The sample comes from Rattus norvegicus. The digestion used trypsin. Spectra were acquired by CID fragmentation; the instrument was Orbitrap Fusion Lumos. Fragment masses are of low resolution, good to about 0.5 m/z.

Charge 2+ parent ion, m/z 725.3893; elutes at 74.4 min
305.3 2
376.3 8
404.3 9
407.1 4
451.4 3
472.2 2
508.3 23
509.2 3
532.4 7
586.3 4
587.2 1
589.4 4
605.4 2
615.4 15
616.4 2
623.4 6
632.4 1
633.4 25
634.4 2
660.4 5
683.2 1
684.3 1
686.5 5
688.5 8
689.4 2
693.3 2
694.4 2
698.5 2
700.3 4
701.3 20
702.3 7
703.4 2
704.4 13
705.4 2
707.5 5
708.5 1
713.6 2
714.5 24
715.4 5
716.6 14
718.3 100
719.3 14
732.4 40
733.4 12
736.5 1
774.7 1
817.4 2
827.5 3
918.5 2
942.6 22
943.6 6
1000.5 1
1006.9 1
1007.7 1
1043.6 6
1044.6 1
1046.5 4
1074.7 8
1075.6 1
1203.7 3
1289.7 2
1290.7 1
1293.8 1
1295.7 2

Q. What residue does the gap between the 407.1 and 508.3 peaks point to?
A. That is a gap of 101.2, so it matches threonine (T) (residue mass 101.0).

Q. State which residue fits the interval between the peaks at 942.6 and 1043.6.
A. The match is threonine (T): gap 101.0, residue mass 101.0.

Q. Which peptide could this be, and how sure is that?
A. {"[TMTpro]-VQTVPLTC[Carbamidomethyl]NN": 0.99}

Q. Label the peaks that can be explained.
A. 376.3 -> a1, 404.3 -> b1, 407.1 -> y3, 508.3 -> y4, 509.2 -> y4 iso1, 532.4 -> b2, 615.4 -> b3-H2O, 633.4 -> b3, 634.4 -> b3 iso1, 700.3 -> y6-H2O, 701.3 -> y6-NH3, 702.3 -> y6-NH3 iso1, 704.4 -> a4, 714.5 -> b4-H2O, 716.6 -> p-H2O^2+, 718.3 -> y6, 719.3 -> y6 iso1, 732.4 -> b4, 733.4 -> b4 iso1, 942.6 -> b6, 943.6 -> b6 iso1, 1043.6 -> b7, 1044.6 -> b7 iso1, 1046.5 -> y9, 1203.7 -> b8

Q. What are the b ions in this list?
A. b1, b2, b3, b4, b6, b7 and b8.